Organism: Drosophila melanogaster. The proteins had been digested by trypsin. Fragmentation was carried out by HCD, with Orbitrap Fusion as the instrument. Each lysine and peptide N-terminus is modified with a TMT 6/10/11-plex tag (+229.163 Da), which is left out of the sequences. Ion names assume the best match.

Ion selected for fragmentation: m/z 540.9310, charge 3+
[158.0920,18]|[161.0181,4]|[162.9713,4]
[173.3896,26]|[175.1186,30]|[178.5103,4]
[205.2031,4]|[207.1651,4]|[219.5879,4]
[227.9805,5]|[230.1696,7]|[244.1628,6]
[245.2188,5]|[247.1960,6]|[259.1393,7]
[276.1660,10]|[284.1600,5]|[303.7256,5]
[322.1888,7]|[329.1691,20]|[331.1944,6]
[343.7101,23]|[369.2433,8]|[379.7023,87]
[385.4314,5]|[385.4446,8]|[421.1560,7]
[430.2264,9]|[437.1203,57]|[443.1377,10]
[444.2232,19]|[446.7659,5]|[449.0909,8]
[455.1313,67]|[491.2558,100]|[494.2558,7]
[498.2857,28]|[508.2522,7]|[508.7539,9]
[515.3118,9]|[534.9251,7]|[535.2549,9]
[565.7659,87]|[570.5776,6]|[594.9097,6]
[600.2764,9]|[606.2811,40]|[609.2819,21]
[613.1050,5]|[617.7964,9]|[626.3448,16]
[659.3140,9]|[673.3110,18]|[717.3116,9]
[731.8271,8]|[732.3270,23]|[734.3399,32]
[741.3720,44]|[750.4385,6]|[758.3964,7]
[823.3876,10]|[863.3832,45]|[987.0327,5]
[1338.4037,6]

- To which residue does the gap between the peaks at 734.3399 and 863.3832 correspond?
  The gap equals 129.0433 and corresponds to glutamate (E), which has a residue mass of 129.0426.

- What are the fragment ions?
  175.1186 y1 | 276.1660 y2 | 491.2558 y4 | 606.2811 y5 | 734.3399 y6 | 863.3832 y7 | 515.3118 b2 | 322.1888 b3^2 | 758.3964 b4 | 379.7023 b4^2 | 444.2232 b5^2 | 508.2522 b6^2 | 565.7659 b7^2 | 609.2819 b8^2 | 673.3110 b9^2 | 158.0920 y1-NH3 | 259.1393 y2-NH3 | 717.3116 y6-NH3 | 498.2857 b2-NH3 | 626.3448 b3-NH3 | 741.3720 b4-NH3 | 600.2764 b8-H2O^2 | 534.9251 parent-H2O^3 | 535.2549 parent-NH3^3 | 230.1696 intact tag | 508.7539 b6^2 13C

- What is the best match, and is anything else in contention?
  REQDEQDSQTR
Certainty: 0.99
Other possibilities: none

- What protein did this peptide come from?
  Uncharacterized protein, isoform T (CG3950, M9PDW8), residues 424 to 434 (shared; other genes: 2).

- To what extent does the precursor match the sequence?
  +0.6 ppm, based on a calculated m/z of 540.9307.